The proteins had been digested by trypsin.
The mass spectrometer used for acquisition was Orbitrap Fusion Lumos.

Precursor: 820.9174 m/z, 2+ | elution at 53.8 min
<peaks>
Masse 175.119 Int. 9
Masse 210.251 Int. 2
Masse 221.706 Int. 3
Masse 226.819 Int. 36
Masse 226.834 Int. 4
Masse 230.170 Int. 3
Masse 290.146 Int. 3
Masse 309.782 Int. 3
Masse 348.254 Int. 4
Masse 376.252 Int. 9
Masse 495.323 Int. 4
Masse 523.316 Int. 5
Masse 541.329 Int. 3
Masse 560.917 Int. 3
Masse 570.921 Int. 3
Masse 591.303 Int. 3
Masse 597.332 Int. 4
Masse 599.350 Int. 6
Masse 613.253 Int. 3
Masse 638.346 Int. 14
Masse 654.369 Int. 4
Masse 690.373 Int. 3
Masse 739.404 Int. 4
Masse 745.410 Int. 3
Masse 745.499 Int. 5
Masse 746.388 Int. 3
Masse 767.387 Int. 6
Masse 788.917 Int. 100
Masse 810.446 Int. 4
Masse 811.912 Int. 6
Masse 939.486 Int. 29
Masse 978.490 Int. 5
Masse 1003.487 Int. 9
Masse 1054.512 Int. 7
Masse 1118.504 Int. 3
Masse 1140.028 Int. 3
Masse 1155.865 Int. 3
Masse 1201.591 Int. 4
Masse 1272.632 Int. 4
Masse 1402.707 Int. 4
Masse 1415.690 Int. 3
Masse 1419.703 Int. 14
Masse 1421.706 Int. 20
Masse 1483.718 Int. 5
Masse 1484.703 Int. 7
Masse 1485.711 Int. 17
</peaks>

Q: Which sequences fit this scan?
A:
1. [TMTpro]-AFN[Deamidated]EM[Oxidation]QPIVDR, very high, 99%

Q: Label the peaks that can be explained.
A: 175.119 y1; 290.146 y2; 599.350 y5; 1003.487 y8; 1118.504 y9; 376.252 b1; 523.316 b2; 638.346 b3; 767.387 b4; 810.446 y7-CH4SO; 939.486 y8-CH4SO; 1054.512 y9-CH4SO; 1201.591 y10-CH4SO; 978.490 b6-CH4SO; 1402.707 b10-CH4SO; 348.254 a1; 495.323 a2; 788.917 precursor-CH4SO++; 811.912 precursor-H2O++